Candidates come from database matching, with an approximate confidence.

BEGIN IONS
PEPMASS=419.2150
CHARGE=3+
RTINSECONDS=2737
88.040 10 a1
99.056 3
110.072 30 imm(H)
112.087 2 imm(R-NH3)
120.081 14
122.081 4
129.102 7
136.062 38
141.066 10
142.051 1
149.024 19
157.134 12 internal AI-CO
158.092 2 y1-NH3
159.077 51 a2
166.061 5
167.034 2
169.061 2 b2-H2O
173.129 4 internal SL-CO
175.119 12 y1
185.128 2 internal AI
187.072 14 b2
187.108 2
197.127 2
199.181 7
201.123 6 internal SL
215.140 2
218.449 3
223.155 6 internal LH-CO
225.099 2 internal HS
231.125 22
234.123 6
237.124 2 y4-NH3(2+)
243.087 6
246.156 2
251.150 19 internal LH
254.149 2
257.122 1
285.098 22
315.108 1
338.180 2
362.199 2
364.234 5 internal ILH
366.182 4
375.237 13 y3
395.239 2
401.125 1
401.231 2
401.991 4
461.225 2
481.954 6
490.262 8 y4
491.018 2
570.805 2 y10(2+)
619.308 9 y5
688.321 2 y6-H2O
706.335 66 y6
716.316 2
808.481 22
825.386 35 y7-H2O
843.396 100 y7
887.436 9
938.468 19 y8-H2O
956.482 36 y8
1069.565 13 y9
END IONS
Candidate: DAILHSEDSLR, very strong, 99%
Calculated monoisotopic mass: 1254.6204 Da
Matched intensity: 67%
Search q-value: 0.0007
Taxon: Homo sapiens
Observed mass: 1254.623 Da
Order not shown by the fragments: S9-L10

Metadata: Organism of origin: Homo sapiens. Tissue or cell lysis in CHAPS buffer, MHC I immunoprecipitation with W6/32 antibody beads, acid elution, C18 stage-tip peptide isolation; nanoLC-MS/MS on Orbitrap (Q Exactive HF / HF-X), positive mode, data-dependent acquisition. Sample conditions: extract: MHC class I immunoprecipitated peptides. No protease step here; the peptides were measured undigested.